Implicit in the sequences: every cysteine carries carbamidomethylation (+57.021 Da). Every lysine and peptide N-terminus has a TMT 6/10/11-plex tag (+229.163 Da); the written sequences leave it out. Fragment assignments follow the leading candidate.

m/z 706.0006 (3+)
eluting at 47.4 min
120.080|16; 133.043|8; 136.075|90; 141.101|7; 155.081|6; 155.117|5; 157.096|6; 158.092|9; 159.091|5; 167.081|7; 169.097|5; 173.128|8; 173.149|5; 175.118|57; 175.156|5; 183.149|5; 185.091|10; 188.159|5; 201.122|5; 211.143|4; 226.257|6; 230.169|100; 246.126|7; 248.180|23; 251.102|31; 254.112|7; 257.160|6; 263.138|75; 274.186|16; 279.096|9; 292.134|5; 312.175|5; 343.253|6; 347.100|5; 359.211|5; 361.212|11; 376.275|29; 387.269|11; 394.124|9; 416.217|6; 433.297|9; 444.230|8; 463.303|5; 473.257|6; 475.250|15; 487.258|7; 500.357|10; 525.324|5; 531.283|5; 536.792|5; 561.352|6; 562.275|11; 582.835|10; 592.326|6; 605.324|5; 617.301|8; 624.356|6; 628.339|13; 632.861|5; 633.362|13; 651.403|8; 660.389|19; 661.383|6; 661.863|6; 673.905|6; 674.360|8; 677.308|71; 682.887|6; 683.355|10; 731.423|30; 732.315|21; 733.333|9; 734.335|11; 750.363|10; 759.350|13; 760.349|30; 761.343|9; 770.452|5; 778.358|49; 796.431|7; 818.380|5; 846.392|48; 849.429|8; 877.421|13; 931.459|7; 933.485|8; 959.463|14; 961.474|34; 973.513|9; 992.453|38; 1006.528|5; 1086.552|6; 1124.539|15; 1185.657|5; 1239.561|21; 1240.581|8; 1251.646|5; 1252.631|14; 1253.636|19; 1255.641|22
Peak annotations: C(cam) immonium (133.043), Y immonium (136.075), y_1-NH3 (158.092), y_1 (175.118), tag ion (230.169), y_2-NH3 (257.160), y_2 (274.186), int(DAC) (347.100), b_1 (361.212), y_3 (387.269), int(DYD) (394.124), b_2 (475.250), y_4 (500.357), b_3 (562.275), y_5 (660.389), b_4 (677.308), y_6 (731.423), a_5 (750.363), b_5-H2O (760.349), b_5-NH3 (761.343), b_5 (778.358), a_6 (849.429), b_6 (877.421), y_8 (961.474), b_7 (992.453), y_9 (1124.539), y_10 (1239.561)
Ranking: {"MNSDTVDYDDACLIVR": "99%"}
Modifications: only the fixed ones
Molecular formula: C85[13C]4H143N22[15N]O32S2
Monoisotopic mass: 2114.9815 Da
Precursor mass error: -0.7 ppm
Explained intensity: 49%
Cleavages seen: 14 of 15
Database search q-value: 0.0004
Protein's organism: Homo sapiens
Observed mass: 2114.980 Da
Order taken from the database: none

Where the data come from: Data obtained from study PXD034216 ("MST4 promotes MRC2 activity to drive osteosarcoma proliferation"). The biological material was derived from Homo sapiens. Digested with trypsin. Recorded with HCD fragmentation (instrument: Orbitrap Fusion).